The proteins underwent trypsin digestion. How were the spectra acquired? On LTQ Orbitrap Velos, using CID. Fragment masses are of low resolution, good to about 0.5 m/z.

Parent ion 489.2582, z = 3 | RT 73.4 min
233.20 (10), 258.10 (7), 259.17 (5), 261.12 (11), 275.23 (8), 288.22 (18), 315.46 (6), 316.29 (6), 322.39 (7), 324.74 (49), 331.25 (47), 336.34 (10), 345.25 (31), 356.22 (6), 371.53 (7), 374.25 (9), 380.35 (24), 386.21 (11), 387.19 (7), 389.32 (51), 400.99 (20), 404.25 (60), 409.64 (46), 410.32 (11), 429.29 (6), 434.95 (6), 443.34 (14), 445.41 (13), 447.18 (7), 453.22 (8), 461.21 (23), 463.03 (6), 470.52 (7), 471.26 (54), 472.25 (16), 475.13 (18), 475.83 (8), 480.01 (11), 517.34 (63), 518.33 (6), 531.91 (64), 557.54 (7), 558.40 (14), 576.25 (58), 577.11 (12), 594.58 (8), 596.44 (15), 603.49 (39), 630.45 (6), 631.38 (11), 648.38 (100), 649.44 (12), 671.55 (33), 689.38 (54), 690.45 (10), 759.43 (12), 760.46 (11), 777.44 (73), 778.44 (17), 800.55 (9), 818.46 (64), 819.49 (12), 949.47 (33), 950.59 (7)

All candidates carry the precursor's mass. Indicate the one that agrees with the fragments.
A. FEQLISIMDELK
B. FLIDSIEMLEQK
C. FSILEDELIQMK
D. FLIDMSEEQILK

Choose B, FLIDSIEMLEQK. Per candidate, the matched b and y ions number 5 for A, 16 for B, 2 for C and 7 for D.

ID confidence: 0.99
Fragment matches:
m/z 233.20: a2
m/z 258.10: y2-NH3
m/z 261.12: b2
m/z 275.23: y2
m/z 324.74: y5^2
m/z 336.34: b6-H2O^2
m/z 345.25: b6^2
m/z 356.22: b3-H2O
m/z 374.25: b3
m/z 380.35: y6-H2O^2
m/z 386.21: y3-H2O
m/z 389.32: y6^2
m/z 400.99: b7-H2O^2
m/z 404.25: y3
m/z 409.64: b7^2
m/z 471.26: b4-H2O
m/z 472.25: b4-H2O iso1
m/z 475.13: b8^2
m/z 517.34: y4
m/z 518.33: y4 iso1
m/z 531.91: b9^2
m/z 558.40: b5-H2O
m/z 576.25: b5
m/z 577.11: b5 iso1
m/z 596.44: b10^2
m/z 603.49: y10^2
m/z 630.45: y5-H2O
m/z 631.38: y5-NH3
m/z 648.38: y5
m/z 649.44: y5 iso1
m/z 689.38: b6
m/z 690.45: b6 iso1
m/z 759.43: y6-H2O
m/z 777.44: y6
m/z 778.44: y6 iso1
m/z 818.46: b7
m/z 819.49: b7 iso1
m/z 949.47: b8
m/z 950.59: b8 iso1